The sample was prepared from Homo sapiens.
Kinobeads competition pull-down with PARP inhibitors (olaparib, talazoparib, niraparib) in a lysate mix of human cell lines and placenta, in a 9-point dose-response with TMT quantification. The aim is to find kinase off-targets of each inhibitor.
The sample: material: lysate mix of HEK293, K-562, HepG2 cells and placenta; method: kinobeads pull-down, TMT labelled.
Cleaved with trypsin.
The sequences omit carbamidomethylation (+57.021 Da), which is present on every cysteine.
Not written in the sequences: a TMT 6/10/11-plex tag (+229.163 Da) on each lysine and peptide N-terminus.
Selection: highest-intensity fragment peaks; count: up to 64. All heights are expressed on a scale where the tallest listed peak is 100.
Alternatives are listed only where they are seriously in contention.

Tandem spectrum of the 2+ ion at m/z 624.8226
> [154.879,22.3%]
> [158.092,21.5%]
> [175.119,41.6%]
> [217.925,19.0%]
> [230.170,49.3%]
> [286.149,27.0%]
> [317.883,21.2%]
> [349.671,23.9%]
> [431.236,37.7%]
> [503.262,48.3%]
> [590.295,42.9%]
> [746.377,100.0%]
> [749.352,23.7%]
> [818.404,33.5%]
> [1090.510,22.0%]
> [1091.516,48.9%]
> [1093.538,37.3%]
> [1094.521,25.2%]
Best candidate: ASDSVEGAQR
Posterior probability: 0.80
Precursor neutral mass: 1247.631 Da
Peak labels:
> [154.879,22.3%] = ?
> [158.092,21.5%] = y1-NH3
> [175.119,41.6%] = y1
> [217.925,19.0%] = ?
> [230.170,49.3%] = whole tag
> [286.149,27.0%] = y2-NH3
> [317.883,21.2%] = ?
> [349.671,23.9%] = ?
> [431.236,37.7%] = y4
> [503.262,48.3%] = b3
> [590.295,42.9%] = b4
> [746.377,100.0%] = y7
> [749.352,23.7%] = ?
> [818.404,33.5%] = b6
> [1090.510,22.0%] = ?
> [1091.516,48.9%] = ?
> [1093.538,37.3%] = ?
> [1094.521,25.2%] = ?